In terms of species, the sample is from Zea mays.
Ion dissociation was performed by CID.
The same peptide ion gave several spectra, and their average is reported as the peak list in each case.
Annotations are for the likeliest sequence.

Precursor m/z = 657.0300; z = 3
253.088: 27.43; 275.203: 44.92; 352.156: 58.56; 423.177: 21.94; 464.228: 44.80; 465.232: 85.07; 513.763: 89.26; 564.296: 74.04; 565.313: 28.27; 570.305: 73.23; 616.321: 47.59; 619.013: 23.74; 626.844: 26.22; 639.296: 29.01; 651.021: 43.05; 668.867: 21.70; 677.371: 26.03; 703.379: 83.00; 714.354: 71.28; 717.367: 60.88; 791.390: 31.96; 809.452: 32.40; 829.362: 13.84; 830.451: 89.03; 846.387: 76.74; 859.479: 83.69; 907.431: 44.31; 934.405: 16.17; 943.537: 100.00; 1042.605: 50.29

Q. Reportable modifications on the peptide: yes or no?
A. No.

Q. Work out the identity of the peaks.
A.
275.203  y(2) +KK
616.321  y(5) +PED
717.367  y(6) +T
830.451  y(7) +L
943.537  y(8) +L
1042.605  y(9) +V
703.379  y(12)++ +PEH
809.452  y(14)++ +LV
253.088  b(2) +DH
352.156  b(3) +V
465.232  b(4) +L
464.228  b(8)++
513.763  b(9)++ +V
570.305  b(10)++ +L
626.844  b(11)++ +L
677.371  b(12)++ +T
651.021  precursor-H2O+++

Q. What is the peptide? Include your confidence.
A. DHVLVPEHVLLTPEDKK
Probability: 99%

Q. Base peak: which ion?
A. m/z 943.537 is identified as y(8), representing the last 8 residues (LLTPEDKK), charge 1+.

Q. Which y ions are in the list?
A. y2, y5, y6, y7, y8, y9, y12 and y14.

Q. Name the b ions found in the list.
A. b2, b3, b4, b8, b9, b10, b11 and b12.

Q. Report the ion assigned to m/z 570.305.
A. Peak at m/z 570.305, assigned b(10)++: the first 10 residues (DHVLVPEHVL), charge 2+.